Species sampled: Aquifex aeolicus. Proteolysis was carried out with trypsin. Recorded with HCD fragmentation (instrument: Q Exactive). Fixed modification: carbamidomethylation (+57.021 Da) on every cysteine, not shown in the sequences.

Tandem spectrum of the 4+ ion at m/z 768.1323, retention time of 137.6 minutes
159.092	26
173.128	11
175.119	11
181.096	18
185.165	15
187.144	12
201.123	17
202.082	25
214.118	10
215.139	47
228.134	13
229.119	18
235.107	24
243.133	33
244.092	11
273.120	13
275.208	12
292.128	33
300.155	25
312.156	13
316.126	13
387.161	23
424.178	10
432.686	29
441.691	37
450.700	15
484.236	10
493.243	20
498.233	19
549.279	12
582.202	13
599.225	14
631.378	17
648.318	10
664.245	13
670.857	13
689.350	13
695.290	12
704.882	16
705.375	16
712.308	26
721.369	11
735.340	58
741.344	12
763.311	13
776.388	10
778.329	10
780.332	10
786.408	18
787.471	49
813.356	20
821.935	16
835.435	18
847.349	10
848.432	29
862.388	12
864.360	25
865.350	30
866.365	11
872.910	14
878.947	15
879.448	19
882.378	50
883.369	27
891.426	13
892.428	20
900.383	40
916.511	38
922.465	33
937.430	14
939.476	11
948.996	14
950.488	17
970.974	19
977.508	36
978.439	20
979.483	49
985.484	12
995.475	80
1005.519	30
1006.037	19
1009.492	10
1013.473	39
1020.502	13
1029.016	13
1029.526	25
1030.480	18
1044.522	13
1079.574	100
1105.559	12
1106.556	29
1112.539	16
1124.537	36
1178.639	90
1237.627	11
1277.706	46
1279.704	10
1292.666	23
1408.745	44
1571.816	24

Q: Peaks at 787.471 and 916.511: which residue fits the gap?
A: The gap equals 129.040 and corresponds to glutamate (E), which has a residue mass of 129.043.

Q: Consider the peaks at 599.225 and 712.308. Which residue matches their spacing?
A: Gap: 113.083 | Match: leucine or isoleucine (L/I) | Residue mass: 113.084

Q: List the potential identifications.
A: QDSHMLTSLVNSNAYMVVYEGVNELKK (0.99)

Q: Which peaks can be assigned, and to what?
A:
173.128	internal SL-28
187.144	internal LT-28
201.123	internal SL
202.082	internal NS
214.118	internal VN
215.139	internal LT
235.107	internal AY
243.133	internal EL
244.092	b2
273.120	internal SNA
275.208	y2
316.126	internal NSN
387.161	internal NSNA
441.691	b8-18^2+
450.700	b8^2+
498.233	b9-18^2+
582.202	b5-17
599.225	b5
631.378	y5
695.290	b6-17
704.882	y12^2+
712.308	b6
741.344	b14-17^2+
786.408	y13^2+
787.471	y7
813.356	b7
821.935	y14^2+
878.947	y15^2+
879.448	y15^2+ iso1
882.378	b8-18
883.369	b8-17
900.383	b8
916.511	y8
922.465	y16^2+
937.430	b17-18^2+
970.974	y17-17^2+
979.483	y17^2+
985.484	a9
995.475	b9-18
1013.473	b9
1020.502	y18-17^2+
1029.016	y18^2+
1029.526	y18^2+ iso1
1079.574	y9
1112.539	b10
1178.639	y10
1277.706	y11
1292.666	y23-18^2+
1408.745	y12
1571.816	y13

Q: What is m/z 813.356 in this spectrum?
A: m/z 813.356 corresponds to b7, i.e. the first 7 residues (QDSHMLT), charge 1+.

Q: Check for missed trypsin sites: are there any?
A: The missed-cleavage count is 1, with no cut after K26.

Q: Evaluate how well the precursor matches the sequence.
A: Taking 768.1310 as the calculated m/z, the error equals +1.8 ppm.